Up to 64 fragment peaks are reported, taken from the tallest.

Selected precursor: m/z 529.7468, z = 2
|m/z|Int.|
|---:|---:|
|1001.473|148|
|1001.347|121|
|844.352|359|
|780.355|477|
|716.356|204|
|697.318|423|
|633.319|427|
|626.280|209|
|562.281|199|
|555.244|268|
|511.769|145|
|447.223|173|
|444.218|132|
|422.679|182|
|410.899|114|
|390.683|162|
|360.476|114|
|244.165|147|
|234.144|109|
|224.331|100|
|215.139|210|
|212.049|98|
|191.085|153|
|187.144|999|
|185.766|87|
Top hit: TLM[Oxidation]AASSM[Oxidation]SK (99%)
PTMs: oxidation on M3 and oxidation on M8; Chemical formula: C41H75N11O17S2; Theoretical neutral mass: 1057.4784 Da; Precursor mass error: +0.6 ppm; Intensity explained: 70%; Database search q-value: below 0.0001; Neutral mass: 1057.479 Da; Order not shown by the fragments: T1-L2, S6-M8, S9-K10
Fragment ions:
187.14  a2
215.14  b2
234.14  y2
390.68  y8-CH4SO++
422.68  y8++
555.24  y5
562.28  y6-CH4SO
626.28  y6
633.32  y7-CH4SO
697.32  y7
780.36  y8-CH4SO
844.35  y8

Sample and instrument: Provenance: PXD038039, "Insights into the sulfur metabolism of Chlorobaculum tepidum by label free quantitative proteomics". Species: Chlorobaculum tepidum TLS. Sample conditions: material: whole cell lysate; time: 20 hours post incubation. The protease used was trypsin. Fragmentation mode: HCD.